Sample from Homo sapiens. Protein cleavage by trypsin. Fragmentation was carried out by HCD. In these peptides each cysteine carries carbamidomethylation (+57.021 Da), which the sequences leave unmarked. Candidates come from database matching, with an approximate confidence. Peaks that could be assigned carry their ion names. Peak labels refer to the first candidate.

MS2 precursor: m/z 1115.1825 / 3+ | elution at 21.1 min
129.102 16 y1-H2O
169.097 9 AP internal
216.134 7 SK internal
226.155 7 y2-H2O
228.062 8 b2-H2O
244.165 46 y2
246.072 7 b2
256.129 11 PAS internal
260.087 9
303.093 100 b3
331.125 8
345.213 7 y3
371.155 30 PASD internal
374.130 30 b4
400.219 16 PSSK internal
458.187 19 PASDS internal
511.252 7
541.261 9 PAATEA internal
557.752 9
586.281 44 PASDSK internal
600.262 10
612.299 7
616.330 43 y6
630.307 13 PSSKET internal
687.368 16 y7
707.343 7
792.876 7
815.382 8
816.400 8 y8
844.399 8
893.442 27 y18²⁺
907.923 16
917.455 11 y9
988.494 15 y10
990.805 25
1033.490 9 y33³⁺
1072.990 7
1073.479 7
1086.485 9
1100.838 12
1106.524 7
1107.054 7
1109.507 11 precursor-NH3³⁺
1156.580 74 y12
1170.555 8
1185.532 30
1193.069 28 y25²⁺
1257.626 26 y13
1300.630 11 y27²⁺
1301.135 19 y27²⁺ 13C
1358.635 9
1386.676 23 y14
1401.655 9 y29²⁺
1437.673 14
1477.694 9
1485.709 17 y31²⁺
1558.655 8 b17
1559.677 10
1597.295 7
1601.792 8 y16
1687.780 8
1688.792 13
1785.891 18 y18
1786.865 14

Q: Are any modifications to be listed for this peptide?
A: Yes. On the peptide: carbamylation on the N-terminus.

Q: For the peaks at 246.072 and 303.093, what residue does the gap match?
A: The spacing of 57.021 matches glycine (G), whose residue mass is 57.021.

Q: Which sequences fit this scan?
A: [Carbamyl]-SDGAPASDSKPGSSEAAPSSKETPAATEAPSSTPK
Probability correct: 0.99